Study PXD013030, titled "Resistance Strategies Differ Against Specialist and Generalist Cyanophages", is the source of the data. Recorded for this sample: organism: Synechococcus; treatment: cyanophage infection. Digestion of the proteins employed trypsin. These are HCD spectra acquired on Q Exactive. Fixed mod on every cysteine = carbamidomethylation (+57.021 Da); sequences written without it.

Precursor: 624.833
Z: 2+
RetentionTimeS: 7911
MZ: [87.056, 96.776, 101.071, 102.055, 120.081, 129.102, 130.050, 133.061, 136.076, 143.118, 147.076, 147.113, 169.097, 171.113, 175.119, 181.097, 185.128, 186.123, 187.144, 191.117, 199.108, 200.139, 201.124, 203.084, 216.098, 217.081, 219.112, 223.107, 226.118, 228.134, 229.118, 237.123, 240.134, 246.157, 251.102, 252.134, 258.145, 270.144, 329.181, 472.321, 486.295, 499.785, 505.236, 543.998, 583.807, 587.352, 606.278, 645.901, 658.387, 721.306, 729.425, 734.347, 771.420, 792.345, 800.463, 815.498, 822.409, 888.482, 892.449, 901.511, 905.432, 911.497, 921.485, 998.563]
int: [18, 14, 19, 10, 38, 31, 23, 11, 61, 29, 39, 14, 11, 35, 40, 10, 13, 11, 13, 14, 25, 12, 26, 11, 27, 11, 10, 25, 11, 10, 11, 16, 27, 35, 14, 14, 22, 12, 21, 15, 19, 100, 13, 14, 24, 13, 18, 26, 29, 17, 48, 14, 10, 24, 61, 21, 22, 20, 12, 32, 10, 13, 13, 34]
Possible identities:
* YSPTAAADLALR: 0.99
Modified residues: none
Explained intensity: 35%
Cleavages seen: 8 of 11
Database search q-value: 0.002
Precursor neutral mass: 1247.651 Da
Order not shown by the fragments: Y1-S2, L9-L11
Fragment annotation: y10^2 499.79, Imm-Y 136.08, y8 800.46, y7 729.43, y1 175.12, y10 998.56, y9 901.51, y6 658.39, a2 223.11, y4 472.32, int PTA-H2O 252.13, b2 251.10, y5 587.35, int PTA 270.14